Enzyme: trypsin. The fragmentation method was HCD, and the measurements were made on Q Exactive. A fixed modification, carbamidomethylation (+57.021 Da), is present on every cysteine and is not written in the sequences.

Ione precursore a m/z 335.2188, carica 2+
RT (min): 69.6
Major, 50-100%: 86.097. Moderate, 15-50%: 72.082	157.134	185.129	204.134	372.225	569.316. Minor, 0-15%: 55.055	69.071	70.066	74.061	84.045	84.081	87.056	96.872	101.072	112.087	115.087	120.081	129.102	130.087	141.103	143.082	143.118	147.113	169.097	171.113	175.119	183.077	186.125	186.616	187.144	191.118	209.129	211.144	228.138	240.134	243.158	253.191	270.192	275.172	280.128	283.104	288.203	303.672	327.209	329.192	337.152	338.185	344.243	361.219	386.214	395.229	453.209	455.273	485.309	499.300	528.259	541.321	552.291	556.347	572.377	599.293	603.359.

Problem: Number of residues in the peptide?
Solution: 7 amino acid residues.

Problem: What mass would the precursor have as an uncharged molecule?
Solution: The calculation (m/z − 1.00728) × 2 returns 668.423 Da.

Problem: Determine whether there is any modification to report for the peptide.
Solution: No, nothing to report.

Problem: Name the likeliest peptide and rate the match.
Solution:
1. LALPAGK, probability 0.99

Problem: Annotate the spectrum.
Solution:
* 147.11 = y1
* 204.13 = y2
* 275.17 = y3
* 372.23 = y4
* 186.62 = y4^2
* 485.31 = y5
* 243.16 = y5^2
* 556.35 = y6
* 185.13 = b2
* 129.10 = y1-H2O
* 130.09 = y1-NH3
* 186.13 = y2-H2O
* 157.13 = a2
* 141.10 = internal PA-CO
* 169.10 = internal PA
* 211.14 = internal LP
* 70.07 = P immonium
* 84.08 = K-NH3 immonium
* 86.10 = L/I immonium

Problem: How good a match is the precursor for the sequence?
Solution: That is an error of +1.4 ppm, since the calculated m/z is 335.2183.